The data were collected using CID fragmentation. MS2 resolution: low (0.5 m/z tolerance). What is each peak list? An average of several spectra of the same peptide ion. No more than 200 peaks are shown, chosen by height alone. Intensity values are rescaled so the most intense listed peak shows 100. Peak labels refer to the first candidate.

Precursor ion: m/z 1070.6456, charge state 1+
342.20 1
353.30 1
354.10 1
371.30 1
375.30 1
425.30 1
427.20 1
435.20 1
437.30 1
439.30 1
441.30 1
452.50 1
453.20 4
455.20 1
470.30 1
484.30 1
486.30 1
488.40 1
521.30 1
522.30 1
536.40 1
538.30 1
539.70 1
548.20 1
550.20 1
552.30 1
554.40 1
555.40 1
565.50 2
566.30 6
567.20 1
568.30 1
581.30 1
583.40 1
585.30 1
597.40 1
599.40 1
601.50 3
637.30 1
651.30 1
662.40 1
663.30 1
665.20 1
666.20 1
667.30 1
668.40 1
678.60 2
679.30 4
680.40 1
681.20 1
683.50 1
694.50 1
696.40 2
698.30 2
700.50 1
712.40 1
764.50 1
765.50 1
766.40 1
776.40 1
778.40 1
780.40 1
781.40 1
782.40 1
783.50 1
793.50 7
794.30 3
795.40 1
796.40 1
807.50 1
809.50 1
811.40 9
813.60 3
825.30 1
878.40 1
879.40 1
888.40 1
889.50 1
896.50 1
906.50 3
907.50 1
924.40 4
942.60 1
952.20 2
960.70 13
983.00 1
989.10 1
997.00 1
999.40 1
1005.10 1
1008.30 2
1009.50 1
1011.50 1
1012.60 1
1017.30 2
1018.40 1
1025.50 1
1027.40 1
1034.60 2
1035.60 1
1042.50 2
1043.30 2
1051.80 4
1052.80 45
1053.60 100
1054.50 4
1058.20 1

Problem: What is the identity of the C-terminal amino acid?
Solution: Lysine, i.e. K.

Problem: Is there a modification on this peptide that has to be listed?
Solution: No, there is none to report.

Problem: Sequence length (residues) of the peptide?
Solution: 9 residues long.

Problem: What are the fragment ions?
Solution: 813.60 y7 | 811.40 b7 | 793.50 b7-H2O | 906.50 b8-H2O | 1052.80 prec-H2O | 1053.60 prec-NH3 | 907.50 b8-H2O 13C

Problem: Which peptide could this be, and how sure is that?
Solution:
#1 QELVLLDIK	0.99

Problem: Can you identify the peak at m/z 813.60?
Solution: The signal at m/z 813.60 is annotated y7: the last 7 residues (LVLLDIK), charge 1+.

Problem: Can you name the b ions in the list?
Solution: b7.